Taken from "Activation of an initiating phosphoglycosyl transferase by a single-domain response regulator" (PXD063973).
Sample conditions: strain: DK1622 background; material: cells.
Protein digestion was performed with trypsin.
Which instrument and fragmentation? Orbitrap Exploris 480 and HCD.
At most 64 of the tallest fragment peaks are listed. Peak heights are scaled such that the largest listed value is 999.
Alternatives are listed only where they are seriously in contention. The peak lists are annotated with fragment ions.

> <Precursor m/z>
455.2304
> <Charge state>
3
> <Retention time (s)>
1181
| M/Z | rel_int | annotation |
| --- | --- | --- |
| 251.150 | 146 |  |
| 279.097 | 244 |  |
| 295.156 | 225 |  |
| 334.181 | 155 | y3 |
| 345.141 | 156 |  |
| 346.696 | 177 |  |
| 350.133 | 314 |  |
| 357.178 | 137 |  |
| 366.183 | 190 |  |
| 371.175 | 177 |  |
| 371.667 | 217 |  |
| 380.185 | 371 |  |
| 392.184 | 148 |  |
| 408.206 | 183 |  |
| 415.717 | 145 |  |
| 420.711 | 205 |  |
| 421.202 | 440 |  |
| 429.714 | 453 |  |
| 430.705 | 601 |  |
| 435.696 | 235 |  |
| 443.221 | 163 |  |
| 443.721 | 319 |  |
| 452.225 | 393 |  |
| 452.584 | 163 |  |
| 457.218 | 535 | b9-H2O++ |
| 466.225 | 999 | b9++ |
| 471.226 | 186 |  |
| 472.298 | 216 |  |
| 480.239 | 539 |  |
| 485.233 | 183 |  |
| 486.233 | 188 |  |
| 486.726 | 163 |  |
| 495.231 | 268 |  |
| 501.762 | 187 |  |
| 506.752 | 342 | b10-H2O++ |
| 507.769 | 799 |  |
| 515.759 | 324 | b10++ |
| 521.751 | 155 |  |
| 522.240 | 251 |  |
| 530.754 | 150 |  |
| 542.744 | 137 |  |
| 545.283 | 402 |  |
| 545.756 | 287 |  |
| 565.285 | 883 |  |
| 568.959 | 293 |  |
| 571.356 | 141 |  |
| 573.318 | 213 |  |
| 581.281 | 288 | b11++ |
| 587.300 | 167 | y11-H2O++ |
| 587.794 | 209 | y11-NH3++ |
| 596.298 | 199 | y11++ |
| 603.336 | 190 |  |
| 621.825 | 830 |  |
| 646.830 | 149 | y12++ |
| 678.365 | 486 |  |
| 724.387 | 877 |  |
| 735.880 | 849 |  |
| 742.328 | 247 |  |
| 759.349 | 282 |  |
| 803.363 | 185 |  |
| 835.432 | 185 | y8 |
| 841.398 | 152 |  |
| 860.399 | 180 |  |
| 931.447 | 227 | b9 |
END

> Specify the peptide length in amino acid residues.
Peptide length = 13 residues.

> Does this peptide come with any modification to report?
Negative.

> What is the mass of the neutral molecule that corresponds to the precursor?
The value is 1362.669 Da, the product of (m/z − 1.00728) and 3.

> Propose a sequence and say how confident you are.
ATQDIHGAHVMAL [95%]

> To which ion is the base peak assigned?
m/z: 466.225 | Ion: b9++ | Description: the first 9 residues (ATQDIHGAH), charge 2+

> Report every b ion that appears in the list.
b9, b10 and b11.

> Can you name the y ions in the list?
y3, y8, y11 and y12.